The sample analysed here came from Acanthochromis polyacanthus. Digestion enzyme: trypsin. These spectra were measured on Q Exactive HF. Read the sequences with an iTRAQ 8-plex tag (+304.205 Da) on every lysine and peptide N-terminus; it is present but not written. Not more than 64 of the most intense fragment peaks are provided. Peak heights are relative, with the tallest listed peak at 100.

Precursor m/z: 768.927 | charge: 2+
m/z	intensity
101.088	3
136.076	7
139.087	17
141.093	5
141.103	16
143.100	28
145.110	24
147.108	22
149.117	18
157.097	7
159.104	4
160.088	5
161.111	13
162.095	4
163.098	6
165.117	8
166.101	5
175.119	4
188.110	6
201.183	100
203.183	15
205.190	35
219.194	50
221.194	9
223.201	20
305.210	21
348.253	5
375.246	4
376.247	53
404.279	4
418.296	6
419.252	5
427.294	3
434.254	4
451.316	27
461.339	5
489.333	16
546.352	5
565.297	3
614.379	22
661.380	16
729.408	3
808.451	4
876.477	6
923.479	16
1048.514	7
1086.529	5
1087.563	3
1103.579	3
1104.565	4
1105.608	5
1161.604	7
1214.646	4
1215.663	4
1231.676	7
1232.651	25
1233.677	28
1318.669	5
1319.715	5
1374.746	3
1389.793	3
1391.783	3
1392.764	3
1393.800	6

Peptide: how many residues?
A total of 8 residues.

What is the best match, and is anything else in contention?
1. ALGDFDYK: 99%

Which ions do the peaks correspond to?
136.076 = imm. Y | 305.210 = cleaved tag | 348.253 = a1 | 376.247 = b1 | 451.316 = y1 | 461.339 = a2 | 489.333 = b2 | 546.352 = b3 | 614.379 = y2 | 661.380 = b4 | 729.408 = y3 | 808.451 = b5 | 876.477 = y4 | 923.479 = b6 | 1048.514 = y6 | 1086.529 = b7 | 1161.604 = y7

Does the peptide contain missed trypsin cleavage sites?
No site was missed.

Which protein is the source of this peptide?
Protein phosphatase 1A (A0A3Q1F4R0), residues 197 to 204.

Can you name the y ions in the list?
y1, y2, y3, y4, y6 and y7.

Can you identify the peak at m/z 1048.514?
The peak at m/z 1048.514 is the ion y6, which here means the last 6 residues (GDFDYK), charge 1+.